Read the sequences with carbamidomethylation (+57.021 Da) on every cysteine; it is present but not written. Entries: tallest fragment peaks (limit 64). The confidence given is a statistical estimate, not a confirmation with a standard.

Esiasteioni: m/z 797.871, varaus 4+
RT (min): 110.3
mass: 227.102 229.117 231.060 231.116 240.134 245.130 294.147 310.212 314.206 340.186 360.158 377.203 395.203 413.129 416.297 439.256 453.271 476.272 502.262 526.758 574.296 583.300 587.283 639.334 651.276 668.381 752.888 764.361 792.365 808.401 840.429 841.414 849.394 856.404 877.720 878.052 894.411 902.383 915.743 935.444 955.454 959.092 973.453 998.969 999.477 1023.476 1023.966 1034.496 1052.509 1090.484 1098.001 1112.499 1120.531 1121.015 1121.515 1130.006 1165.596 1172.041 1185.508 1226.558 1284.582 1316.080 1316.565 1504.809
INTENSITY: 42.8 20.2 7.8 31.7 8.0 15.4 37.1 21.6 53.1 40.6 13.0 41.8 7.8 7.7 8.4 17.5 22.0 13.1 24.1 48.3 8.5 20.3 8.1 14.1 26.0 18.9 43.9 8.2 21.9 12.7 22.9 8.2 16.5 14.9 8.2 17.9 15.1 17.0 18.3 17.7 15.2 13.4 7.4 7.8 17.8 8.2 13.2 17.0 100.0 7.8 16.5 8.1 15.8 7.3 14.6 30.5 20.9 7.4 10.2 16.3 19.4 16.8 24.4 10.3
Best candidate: TLVMLDEQGEQLDRVEEGMNHINQDM(ox)K (0.60)
Neutral mass: 3187.455 Da
Fragment matches:
y2 294.15
b3 314.21
y5 651.28
y6 764.36
y22(3+) 877.72
y22(3+) 13C 878.05
y24(3+) 959.09
y19-H2O(2+) 1121.02
y19-H2O(2+) 13C 1121.52
y19(2+) 1130.01
y10-H2O 1185.51
b11-H2O 1226.56
y22(2+) 1316.08

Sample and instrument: Species of origin: Mus musculus. Experimental condition: material: whole brain; genotype: wild type (Grb2 fl/fl control). Digestion: trypsin. Fragmentation: HCD; instrument: Q Exactive Plus.